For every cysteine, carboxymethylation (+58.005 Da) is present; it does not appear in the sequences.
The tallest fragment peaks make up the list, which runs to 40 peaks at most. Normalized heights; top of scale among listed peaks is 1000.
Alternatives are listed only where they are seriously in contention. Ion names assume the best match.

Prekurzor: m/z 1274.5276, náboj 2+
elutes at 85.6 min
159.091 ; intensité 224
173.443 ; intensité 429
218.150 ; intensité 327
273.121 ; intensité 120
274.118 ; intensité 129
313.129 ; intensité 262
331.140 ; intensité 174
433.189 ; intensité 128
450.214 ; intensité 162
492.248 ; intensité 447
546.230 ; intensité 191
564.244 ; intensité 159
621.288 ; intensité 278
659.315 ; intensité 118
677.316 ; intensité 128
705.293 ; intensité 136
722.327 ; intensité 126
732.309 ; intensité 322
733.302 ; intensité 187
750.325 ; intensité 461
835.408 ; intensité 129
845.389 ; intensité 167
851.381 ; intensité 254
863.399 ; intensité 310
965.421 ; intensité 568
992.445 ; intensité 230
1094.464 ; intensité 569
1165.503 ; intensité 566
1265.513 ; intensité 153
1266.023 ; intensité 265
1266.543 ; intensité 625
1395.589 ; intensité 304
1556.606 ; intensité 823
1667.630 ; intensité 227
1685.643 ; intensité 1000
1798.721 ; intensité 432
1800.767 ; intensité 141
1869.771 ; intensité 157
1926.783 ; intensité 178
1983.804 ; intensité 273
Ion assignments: 159.091 = imm. W, 218.150 = y2, 273.121 = int. SGGA, 274.118 = b2, 313.129 = b3-H2O, 331.140 = b3, 492.248 = y4, 621.288 = y5, 722.327 = a8, 732.309 = b8-H2O, 733.302 = y6-NH3, 750.325 = b8, 835.408 = a9, 845.389 = b9-H2O, 851.381 = y7, 863.399 = b9, 965.421 = y8, 992.445 = b10, 1094.464 = y9, 1165.503 = y10, 1265.513 = prec-H2O^2, 1266.023 = prec-NH3^2, 1266.543 = y11, 1395.589 = y12, 1556.606 = y13, 1667.630 = y14-H2O, 1685.643 = y14, 1798.721 = b17, 1869.771 = y16, 1926.783 = y17, 1983.804 = y18
Potential peptides:
1. WSGFSGGAIECETAENTEECIAK (confident, 99%)
Elemental formula: C106H158N26O43S2
Monoisotopic mass: 2547.0417 Da
Precursor mass error: -0.4 ppm
Backbone bonds with an ion: 18 of 22
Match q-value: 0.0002
Protein match: Serotransferrin (TF, Q29443)
Residues: 380-402

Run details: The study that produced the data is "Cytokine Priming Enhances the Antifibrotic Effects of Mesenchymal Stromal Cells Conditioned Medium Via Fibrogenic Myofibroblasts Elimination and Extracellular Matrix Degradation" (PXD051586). Species sampled: Homo sapiens. Recorded for this sample: strain: adipose-derived mesenchymal stromal cells; material: conditioned medium; treatment: none (resting); extract: proteins retained on 3 kDa filter. The protease used was trypsin. Instrument used: Orbitrap Fusion.